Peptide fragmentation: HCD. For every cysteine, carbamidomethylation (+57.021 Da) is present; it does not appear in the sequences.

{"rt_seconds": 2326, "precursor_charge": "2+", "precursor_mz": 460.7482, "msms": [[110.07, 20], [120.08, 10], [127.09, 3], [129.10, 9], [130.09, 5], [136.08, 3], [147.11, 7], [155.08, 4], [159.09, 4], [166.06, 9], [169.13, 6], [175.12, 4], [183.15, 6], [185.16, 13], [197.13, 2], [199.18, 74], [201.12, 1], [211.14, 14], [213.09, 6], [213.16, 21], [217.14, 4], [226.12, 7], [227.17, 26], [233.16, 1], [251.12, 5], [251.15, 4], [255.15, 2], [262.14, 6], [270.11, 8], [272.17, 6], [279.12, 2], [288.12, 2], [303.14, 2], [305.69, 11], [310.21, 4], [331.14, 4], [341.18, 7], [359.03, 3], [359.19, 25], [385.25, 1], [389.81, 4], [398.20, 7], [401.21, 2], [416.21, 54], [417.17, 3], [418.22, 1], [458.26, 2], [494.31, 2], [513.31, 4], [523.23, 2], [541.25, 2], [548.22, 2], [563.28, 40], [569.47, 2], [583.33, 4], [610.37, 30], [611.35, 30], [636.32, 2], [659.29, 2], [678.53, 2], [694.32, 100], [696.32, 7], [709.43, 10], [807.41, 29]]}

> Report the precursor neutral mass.
The calculation (m/z − 1.00728) × 2 returns 919.482 Da.

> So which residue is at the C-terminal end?
Lysine, i.e. K.

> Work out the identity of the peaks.
147.11 → y1 +K
262.14 → y2 +D
359.19 → y3 +P
416.21 → y4 +G
563.28 → y5 +F
694.32 → y6 +M
807.41 → y7 +I
227.17 → b2 +II
129.10 → y1-H2O
130.09 → y1-NH3
341.18 → y3-H2O
398.20 → y4-H2O
199.18 → a2
127.09 → int(GP-CO)
155.08 → int(GP)
213.09 → int(PD)
251.12 → int(MF-CO)
270.11 → int(GPD)
279.12 → int(MF)
120.08 → F immonium

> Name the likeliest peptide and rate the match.
IIMFGPDK
Assignment confidence: 0.99

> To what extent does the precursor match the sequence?
The calculated value is m/z 460.7491, and the resulting error is -2.0 ppm.